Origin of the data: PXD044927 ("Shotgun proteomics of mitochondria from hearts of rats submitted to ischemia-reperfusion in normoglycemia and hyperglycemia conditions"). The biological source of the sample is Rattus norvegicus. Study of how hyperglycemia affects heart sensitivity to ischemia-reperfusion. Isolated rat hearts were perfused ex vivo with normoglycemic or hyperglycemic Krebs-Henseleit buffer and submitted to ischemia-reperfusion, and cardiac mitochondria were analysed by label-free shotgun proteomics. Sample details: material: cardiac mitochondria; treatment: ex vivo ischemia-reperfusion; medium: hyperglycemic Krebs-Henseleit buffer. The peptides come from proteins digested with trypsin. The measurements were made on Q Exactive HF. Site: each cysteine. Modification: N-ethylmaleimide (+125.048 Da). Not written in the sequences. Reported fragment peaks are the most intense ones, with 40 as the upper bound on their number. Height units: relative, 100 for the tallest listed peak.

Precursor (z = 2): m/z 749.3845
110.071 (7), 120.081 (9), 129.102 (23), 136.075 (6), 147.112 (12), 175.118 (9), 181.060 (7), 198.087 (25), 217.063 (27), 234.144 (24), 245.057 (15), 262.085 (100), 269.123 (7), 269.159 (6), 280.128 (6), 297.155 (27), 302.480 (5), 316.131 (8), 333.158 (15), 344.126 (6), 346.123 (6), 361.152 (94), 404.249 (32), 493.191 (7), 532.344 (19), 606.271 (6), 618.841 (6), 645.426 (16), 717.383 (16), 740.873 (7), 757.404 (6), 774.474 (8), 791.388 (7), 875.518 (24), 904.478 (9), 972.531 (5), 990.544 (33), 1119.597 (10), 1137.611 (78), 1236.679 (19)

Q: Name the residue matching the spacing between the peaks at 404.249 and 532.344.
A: gap=128.095; residue=lysine (K); residue mass=128.095

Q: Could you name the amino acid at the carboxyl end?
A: K, that is, lysine.

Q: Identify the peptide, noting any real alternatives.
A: M(+15.99)NVFDTELKGLSK
Match probability: 99%
Competing matches: nothing close

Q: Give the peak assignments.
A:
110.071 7 unassigned
120.081 9 imm F
129.102 23 y1-H2O
136.075 6 unassigned
147.112 12 y1
175.118 9 unassigned
181.060 7 unassigned
198.087 25 b2-CH4SO
217.063 27 unassigned
234.144 24 y2
245.057 15 b2-NH3
262.085 100 b2
269.123 7 unassigned
269.159 6 unassigned
280.128 6 unassigned
297.155 27 b3-CH4SO
302.480 5 unassigned
316.131 8 unassigned
333.158 15 a3
344.126 6 b3-NH3
346.123 6 internal DTE
361.152 94 b3
404.249 32 y4
493.191 7 internal FDTE
532.344 19 y5
606.271 6 unassigned
618.841 6 y11 2+
645.426 16 y6
717.383 16 precursor-CH4SO 2+
740.873 7 precursor-NH3 2+
757.404 6 unassigned
774.474 8 y7
791.388 7 unassigned
875.518 24 y8
904.478 9 unassigned
972.531 5 y9-H2O
990.544 33 y9
1119.597 10 y10-H2O
1137.611 78 y10
1236.679 19 y11